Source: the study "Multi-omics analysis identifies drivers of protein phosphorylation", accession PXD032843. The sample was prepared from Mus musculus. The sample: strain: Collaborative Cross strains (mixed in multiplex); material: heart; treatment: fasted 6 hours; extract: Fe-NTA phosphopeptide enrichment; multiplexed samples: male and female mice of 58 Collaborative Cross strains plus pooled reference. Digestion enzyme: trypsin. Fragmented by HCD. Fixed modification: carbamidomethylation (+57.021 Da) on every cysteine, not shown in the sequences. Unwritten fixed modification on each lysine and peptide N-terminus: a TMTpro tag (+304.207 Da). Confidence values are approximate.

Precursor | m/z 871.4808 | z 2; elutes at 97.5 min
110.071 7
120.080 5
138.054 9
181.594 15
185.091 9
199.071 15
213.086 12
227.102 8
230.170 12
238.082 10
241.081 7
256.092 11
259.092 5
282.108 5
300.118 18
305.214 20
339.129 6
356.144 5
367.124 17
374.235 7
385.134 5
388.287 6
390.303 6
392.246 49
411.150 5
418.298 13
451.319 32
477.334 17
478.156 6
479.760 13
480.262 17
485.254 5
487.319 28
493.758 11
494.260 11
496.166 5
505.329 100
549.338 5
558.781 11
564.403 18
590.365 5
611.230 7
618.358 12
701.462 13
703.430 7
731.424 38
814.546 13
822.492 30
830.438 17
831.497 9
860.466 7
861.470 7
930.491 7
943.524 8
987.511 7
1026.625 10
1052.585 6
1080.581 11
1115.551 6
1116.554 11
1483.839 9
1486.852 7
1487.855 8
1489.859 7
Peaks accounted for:
mz,ion
451.319,y1
564.403,y2
701.462,y3
814.546,y4
1026.625,y6
418.298,b1
487.319,b2-H3PO4
618.358,b3-H3PO4
830.438,b5-H3PO4
943.524,b6-H3PO4
1080.581,b7-H3PO4
390.303,a1
822.492,precursor-H3PO4++
110.071,immonium H
305.214,cleaved tag
Sequences that fit:
#1 IS(+79.97)MPDLHLK, very high
Modified residues: phosphorylation on S2
Chemical formula: C63[13C]14H131N14[15N]4O22PS
Monoisotopic mass: 1740.9495 Da
Explained intensity: 29%
Bonds covered: 6 of 8
Protein match: AHNAK nucleoprotein (Ahnak, E9Q616)
Species: Mus musculus